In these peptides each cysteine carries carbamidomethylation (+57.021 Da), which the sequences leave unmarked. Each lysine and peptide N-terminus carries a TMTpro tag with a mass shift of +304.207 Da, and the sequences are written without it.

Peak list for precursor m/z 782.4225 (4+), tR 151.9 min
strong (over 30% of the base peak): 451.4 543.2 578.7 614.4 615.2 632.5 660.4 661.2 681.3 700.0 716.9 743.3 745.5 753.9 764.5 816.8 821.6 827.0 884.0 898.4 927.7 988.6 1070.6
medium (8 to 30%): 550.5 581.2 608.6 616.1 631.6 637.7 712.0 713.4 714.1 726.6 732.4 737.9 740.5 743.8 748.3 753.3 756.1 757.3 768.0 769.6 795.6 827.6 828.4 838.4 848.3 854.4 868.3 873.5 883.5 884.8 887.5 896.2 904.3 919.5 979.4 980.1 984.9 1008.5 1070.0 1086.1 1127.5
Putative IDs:
#1 TLLLQDPAYWFLSDESSLEYK [confident, 99%]
PTMs: only the fixed ones
Monoisotopic mass: 3125.6458 Da
Explained intensity: 29%
Species: Mus musculus
Precursor neutral mass: 3125.661 Da
Fragment ions:
  451.4 y1
  614.4 y2
  743.3 y3
  737.9 y10^2+
  1070.0 y15^2+
  1127.5 y16^2+
  632.5 b3
  745.5 b4
  988.6 b6
  753.9 b10^2+
  827.0 b11^2+
  883.5 b12^2+

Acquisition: Material from Mus musculus was analysed. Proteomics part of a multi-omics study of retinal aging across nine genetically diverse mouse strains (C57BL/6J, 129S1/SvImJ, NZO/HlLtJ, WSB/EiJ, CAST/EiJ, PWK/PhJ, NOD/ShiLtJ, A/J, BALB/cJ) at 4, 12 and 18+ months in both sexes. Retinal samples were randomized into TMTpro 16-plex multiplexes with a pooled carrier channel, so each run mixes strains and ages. The sample: material: retina; mixed conditions: nine mouse strains at 4, 12 and 18 months, both sexes, plus pooled carrier channel. Peptides were produced with trypsin as the protease. Instrument: Orbitrap Eclipse (fragmentation by CID). MS2 resolution: low (0.5 m/z tolerance).